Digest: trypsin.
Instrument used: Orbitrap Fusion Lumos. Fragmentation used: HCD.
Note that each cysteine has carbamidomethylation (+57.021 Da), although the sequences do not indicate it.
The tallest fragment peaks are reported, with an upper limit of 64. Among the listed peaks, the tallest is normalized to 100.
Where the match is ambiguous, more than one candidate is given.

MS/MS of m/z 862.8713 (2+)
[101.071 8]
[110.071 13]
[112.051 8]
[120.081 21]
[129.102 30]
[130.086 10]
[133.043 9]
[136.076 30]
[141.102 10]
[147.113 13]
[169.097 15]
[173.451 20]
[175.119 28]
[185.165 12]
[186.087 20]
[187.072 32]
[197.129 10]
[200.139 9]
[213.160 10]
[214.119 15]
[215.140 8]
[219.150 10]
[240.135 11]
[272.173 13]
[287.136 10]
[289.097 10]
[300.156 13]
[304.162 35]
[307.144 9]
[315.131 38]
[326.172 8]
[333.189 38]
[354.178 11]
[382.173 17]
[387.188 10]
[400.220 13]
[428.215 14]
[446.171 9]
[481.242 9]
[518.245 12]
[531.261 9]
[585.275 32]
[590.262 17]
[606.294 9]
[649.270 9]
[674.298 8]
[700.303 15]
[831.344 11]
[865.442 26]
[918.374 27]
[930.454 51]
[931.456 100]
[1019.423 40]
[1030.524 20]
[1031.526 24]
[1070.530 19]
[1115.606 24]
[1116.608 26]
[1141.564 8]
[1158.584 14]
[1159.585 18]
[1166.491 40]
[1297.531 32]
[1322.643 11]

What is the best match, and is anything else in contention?
- GAGEIMFTSMDHDGTR [99%]

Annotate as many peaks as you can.
101.071 (a2), 110.071 (immonium H), 120.081 (immonium F), 175.119 (y1), 186.087 (b3), 287.136 (a4), 300.156 (internal GEI), 315.131 (b4), 333.189 (y3), 400.220 (a5), 428.215 (b5), 585.275 (y5), 649.270 (y11++), 700.303 (y6), 831.344 (y7), 918.374 (y8), 1019.423 (y9), 1166.491 (y10), 1297.531 (y11)

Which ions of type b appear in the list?
b3, b4 and b5.